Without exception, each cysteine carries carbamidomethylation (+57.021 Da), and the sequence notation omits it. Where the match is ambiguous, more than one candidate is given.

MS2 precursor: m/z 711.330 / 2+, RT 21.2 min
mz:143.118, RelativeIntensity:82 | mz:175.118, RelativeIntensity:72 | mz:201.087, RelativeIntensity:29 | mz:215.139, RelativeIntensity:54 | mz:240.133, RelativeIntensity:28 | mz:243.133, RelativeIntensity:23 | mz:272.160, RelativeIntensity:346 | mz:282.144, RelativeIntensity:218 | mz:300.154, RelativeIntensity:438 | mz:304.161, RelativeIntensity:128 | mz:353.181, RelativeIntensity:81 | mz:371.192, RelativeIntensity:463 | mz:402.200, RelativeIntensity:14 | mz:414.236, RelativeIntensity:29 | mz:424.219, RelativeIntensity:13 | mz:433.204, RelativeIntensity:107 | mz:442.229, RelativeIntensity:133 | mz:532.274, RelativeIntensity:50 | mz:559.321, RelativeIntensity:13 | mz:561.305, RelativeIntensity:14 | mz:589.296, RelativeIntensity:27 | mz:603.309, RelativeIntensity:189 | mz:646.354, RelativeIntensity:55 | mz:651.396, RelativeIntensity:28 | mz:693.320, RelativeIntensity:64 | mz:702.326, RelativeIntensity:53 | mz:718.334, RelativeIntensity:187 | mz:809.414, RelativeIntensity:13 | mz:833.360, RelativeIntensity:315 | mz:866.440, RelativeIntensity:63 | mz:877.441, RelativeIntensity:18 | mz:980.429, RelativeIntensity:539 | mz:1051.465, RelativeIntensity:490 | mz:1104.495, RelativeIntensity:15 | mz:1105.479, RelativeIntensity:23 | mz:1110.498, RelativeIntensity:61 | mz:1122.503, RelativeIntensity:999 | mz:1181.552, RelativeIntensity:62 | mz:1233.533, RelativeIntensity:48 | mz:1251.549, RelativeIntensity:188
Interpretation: [Acetyl]-KEAAFDDAVEER (prob. 0.90); K[Acetyl]EAAFDDAVEER (prob. 0.10)
Monoisotopic mass: 1420.6470 Da | From protein: Histone-binding protein RBBP4 (RBBP4, Q09028) | Position in protein: 4-15 | Organism: Homo sapiens | Order taken from the database: none
Fragment ions for the first candidate:
y10 1122.503
y8 980.429
y9 1051.465
b3 371.192
b2 300.154
a2 272.160
y7 833.360
b2-H2O 282.144
y5 603.309
y11 1251.549
y6 718.334
b4 442.229
y2 304.161
y3 433.204
a1 143.118
b3-H2O 353.181
y1 175.118
precursor-H2O++ 702.326
y4 532.274
y11-H2O 1233.533
a4 414.236
internal EA 201.087
b5 589.296
y10-NH3 1105.479
y10-H2O 1104.495
a5 561.305
b4-H2O 424.219

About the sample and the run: The sample is from Homo sapiens. The sample: run type: fraction series; strain: Jurkat; material: cell lysate; extract: ubiquitinated peptides (COFRADIC enrichment); method: Q Exactive. The experiment used HCD for fragmentation.